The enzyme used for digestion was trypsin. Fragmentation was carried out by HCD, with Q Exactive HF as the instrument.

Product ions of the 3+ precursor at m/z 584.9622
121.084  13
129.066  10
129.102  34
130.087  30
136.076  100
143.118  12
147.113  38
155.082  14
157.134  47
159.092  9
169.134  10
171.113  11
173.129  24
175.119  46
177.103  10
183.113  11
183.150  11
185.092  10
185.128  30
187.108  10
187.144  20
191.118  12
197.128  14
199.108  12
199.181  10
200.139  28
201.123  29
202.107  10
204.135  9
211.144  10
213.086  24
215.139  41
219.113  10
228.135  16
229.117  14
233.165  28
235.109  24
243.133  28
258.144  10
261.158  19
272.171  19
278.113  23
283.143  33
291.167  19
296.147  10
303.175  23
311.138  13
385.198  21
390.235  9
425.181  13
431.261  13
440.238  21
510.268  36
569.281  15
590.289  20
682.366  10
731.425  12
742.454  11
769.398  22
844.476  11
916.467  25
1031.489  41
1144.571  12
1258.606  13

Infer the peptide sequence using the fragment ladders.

The precursor sits at m/z 584.9622 with charge 3+, so the neutral mass is 1751.865 Da.

y series (read from the C-terminus; start 19.018, water plus a proton):
y1 175.119: +156.101 = R
y2 303.175: +128.056 = Q
y3 440.238: +137.063 = H
y4 569.281: +129.043 = E
y5 682.366: +113.085 = L/I
y6 769.398: +87.032 = S
y7 916.467: +147.069 = F
y8 1031.489: +115.022 = D
y9 1144.571: +113.082 = L/I
y10 1258.606: +114.035 = N
Step from the last y ion to MH+: 494.27 = a gap (residues unknown)

The steps fix [494.27 Da]NLDFSLEHQR, where a mass stands for residues that they leave open. Mass does not tell L from I, so L stands for either.

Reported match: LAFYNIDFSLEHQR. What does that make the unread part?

LAFY weighs 494.253, for the gap of 494.27.
Whole peptide: calculated 1751.863 Da, measured 1751.865.

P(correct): 99%
Fragment assignments: 175.119 [y1], 303.175 [y2], 440.238 [y3], 569.281 [y4], 682.366 [y5], 769.398 [y6], 385.198 [y6^2], 916.467 [y7], 1031.489 [y8], 1144.571 [y9], 1258.606 [y10], 185.128 [b2], 157.134 [a2], 425.181 [FYN internal], 136.076 [imm(Y)]